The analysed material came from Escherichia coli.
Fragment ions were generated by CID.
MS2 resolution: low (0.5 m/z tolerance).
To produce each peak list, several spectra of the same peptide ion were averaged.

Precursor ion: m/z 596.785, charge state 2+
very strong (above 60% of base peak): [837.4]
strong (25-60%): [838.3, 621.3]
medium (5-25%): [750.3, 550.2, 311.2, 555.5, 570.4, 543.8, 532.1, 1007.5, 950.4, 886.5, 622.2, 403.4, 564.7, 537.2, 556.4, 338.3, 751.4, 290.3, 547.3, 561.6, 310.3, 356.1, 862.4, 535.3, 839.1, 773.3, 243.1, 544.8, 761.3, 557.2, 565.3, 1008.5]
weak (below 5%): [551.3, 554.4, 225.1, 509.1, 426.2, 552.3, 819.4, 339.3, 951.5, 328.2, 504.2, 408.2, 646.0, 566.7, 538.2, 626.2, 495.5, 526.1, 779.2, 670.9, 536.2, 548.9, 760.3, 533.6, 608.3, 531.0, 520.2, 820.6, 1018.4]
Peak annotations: [(290.3, "y2"), (403.4, "y3"), (550.2, "y4"), (621.3, "y5"), (311.2, "y5²⁺"), (750.3, "y6"), (837.4, "y7"), (950.4, "y8"), (1007.5, "y9"), (243.1, "b3"), (356.1, "b4"), (1018.4, "b10"), (819.4, "y7-H2O"), (225.1, "b3-H2O"), (338.3, "b4-H2O"), (426.2, "b5-NH3"), (554.4, "b6-H2O"), (626.2, "b7-NH3"), (773.3, "b8-NH3"), (886.5, "b9-NH3"), (328.2, "a4"), (551.3, "y4 iso1"), (622.2, "y5 iso1"), (751.4, "y6 iso1"), (838.3, "y7 iso1"), (951.5, "y8 iso1"), (1008.5, "y9 iso1")]
Ranked matches:
1) ANGLSEAM(ox)LDR (99%)
Formula: C47H81N15O19S | Calculated monoisotopic mass: 1191.5554 Da | Bond coverage: 9 of 10 | Organism: Escherichia coli